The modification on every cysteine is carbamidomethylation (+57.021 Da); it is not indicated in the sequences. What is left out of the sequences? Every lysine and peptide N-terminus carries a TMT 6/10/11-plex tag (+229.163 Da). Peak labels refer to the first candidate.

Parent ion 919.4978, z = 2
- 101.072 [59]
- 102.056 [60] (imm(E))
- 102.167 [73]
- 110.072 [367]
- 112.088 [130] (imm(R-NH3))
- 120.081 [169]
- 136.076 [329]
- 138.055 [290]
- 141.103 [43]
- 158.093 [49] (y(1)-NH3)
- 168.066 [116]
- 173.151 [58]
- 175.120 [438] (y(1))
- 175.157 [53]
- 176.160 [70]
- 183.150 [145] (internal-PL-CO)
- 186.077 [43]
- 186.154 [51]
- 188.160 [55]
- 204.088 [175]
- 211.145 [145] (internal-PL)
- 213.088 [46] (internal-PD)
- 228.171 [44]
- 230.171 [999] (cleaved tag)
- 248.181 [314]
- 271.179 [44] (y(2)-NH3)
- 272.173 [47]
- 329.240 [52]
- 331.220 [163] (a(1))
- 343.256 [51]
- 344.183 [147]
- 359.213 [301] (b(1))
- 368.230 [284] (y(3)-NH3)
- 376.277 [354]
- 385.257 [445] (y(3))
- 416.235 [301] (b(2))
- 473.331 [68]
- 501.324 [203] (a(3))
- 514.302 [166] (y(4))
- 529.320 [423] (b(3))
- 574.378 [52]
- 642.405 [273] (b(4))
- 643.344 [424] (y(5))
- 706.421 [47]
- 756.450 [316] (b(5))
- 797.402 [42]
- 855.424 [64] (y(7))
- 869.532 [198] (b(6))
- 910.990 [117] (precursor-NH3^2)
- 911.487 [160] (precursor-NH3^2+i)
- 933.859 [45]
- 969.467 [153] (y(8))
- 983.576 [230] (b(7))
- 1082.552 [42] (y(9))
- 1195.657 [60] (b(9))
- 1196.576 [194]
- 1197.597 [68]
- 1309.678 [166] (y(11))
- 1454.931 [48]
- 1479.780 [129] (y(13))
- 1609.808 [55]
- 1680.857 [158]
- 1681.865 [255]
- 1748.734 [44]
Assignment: EGIININPDEEPLR
Reliability: 0.99
Alternative assignments: none
Theoretical neutral mass: 1836.9784 Da | Precursor mass error: +1.4 ppm | Cleavages seen: 11 of 13 | Organism: Oreochromis niloticus | Precursor neutral mass: 1836.981 Da | Order not fixed by the main ion series: P8-D9, P12-L13

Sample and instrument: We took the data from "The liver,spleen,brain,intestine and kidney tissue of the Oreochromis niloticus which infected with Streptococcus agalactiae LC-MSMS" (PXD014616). The origin of the sample is Oreochromis niloticus niloticus. Recorded for this sample: fraction: 5. The proteins had been digested by trypsin. These are HCD spectra acquired on Q Exactive.